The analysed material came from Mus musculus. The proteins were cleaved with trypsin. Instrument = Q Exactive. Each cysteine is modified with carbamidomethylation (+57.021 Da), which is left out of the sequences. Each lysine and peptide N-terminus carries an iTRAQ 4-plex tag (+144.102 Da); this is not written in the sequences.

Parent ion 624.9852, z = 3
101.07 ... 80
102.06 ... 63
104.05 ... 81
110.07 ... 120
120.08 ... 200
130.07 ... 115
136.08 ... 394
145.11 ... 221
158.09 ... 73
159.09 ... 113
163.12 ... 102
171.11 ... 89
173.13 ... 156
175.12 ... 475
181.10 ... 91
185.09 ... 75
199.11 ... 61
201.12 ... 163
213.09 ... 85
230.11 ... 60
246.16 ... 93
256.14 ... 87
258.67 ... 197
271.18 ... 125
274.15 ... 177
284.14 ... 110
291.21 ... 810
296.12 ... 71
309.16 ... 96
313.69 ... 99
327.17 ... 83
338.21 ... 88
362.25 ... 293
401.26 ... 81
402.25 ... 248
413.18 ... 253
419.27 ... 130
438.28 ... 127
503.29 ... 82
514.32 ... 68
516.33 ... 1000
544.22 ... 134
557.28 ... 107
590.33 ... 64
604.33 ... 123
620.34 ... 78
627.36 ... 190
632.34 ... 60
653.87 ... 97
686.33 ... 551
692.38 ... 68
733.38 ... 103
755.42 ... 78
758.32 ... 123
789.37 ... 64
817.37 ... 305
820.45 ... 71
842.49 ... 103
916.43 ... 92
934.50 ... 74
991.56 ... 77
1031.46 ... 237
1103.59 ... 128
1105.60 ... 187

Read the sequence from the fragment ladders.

The 3+ precursor ion, m/z 624.9852, has neutral mass 1871.934 Da.

y series, read from the C-terminus, beginning at water plus a proton (19.018):
y1 291.21: +272.19 = K(+144.10)
y2 419.27: +128.06 = Q
y3 516.33: +97.06 = P
y 842.49: +326.16 = a gap (residues unknown)
From the last y ion up to MH+: 1030.45 = a gap (residues unknown)

b ions, from the N-terminus, starting at a proton (1.007):
b1 274.15: +273.14 = E with the terminal +144.10
b3 557.28: +283.13 = a gap that fits P + W (order open)
b4 686.33: +129.05 = E
b5 817.37: +131.04 = M
b6 916.43: +99.06 = V
b7 1031.46: +115.03 = D

Putting the steps together: E<gap 283.13>EMVD<gap 326.16>PQK. This is not a full sequence.

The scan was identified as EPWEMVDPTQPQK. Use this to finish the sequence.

The gap of 283.13 is PW, calculated 283.132.
The gap of 326.16 is PTQ, calculated 326.159.
Total: 1871.933 Da calculated, 1871.934 Da from the precursor.

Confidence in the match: confident, 99%
Fragment assignments:
101.07  immonium Q
102.06  immonium E
104.05  immonium M
145.11  tag ion
159.09  immonium W
171.11  PT-28 internal
181.10  PT-18 internal
185.09  DP-28 internal
199.11  PT internal
213.09  DP internal
230.11  TQ internal
246.16  a1
256.14  PW-28 internal
258.67  y3^2
274.15  b1
284.14  PW internal
291.21  y1
309.16  PTQ-18 internal
327.17  PTQ internal
401.26  y2-18
402.25  y2-17
413.18  PWE internal
419.27  y2
516.33  y3
544.22  PWEM internal
557.28  b3
627.36  y4-17
686.33  b4
758.32  PWEMVD internal
789.37  a5
817.37  b5
842.49  y6
916.43  b6
1031.46  b7